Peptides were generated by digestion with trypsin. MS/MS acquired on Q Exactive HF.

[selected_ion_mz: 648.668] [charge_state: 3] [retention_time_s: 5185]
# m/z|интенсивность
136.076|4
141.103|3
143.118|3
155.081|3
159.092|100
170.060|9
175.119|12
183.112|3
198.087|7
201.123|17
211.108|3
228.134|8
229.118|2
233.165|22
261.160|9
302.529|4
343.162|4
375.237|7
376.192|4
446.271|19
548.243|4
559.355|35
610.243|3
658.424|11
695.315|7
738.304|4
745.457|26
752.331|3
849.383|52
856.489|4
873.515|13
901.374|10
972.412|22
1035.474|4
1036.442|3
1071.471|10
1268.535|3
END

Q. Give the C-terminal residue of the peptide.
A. Arginine [R].

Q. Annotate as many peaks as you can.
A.
m/z 136.08: imm(Y)
m/z 175.12: y1
m/z 201.12: a2
m/z 211.11: b2-H2O
m/z 228.13: int. VQ
m/z 229.12: b2
m/z 375.24: y3
m/z 446.27: y4
m/z 559.36: y5
m/z 610.24: b5
m/z 658.42: y6
m/z 738.30: b6
m/z 745.46: y7
m/z 856.49: y8-NH3
m/z 873.52: y8
m/z 901.37: b7
m/z 972.41: b8
m/z 1071.47: b9

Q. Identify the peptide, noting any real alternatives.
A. DLDEHQYAVQSVLASLR
Confidence: 99%
Probable second peptide in the scan: FLWPGFGDNSR, charge 2, m/z 648.31; its peaks: b2 261.16, y3 376.19, y5 548.24, y6 695.32, y7 752.33, y8 849.38